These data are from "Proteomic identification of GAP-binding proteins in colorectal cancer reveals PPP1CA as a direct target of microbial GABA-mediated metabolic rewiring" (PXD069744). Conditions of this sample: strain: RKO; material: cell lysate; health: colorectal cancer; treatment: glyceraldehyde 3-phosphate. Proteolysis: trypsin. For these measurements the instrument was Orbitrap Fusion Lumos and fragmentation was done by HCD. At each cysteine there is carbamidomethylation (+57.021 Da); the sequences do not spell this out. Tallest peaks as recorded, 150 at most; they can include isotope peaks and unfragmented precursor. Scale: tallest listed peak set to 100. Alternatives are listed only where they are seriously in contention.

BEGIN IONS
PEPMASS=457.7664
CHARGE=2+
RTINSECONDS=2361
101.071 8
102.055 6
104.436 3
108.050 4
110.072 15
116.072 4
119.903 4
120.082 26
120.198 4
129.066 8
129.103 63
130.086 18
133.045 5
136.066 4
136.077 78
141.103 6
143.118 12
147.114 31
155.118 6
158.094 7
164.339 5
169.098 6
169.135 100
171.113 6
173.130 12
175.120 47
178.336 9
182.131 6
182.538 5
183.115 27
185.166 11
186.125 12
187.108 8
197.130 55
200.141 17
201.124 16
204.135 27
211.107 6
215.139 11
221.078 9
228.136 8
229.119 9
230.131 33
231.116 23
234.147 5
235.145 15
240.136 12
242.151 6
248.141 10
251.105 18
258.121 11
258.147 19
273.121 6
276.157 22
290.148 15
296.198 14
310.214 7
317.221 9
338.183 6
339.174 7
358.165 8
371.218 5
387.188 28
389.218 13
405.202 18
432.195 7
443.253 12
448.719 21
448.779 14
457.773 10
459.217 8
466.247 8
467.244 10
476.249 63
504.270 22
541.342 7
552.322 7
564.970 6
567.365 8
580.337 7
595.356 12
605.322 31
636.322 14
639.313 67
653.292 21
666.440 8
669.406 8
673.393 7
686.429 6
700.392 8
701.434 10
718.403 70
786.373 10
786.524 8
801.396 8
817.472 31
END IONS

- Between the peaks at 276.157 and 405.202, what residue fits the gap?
  With a residue mass of 129.043, glutamate (E) matches the gap of 129.045.

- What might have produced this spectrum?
  PVLTVEEK
Chance of being right: 0.99
Could also be: none found

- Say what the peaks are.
  102.06 immonium E, 129.10 y1-H2O+, 130.09 y1-NH3+, 147.11 y1+, 169.14 a2+, 197.13 b2+, 258.15 y2-H2O+, 276.16 y2+, 310.21 b3+, 358.17 int(VEE), 387.19 y3-H2O+, 405.20 y3+, 443.25 int(LTVE), 504.27 y4+, 605.32 y5+, 700.39 y6-H2O+, 718.40 y6+, 817.47 y7+

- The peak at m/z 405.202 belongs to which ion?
  Ion: y3+. m/z: 405.202. Corresponds to the last 3 residues (EEK), charge 1+.

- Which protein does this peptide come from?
  Cytosolic 5'-nucleotidase 3A (NT5C3A, Q9H0P0), residues 138 to 145.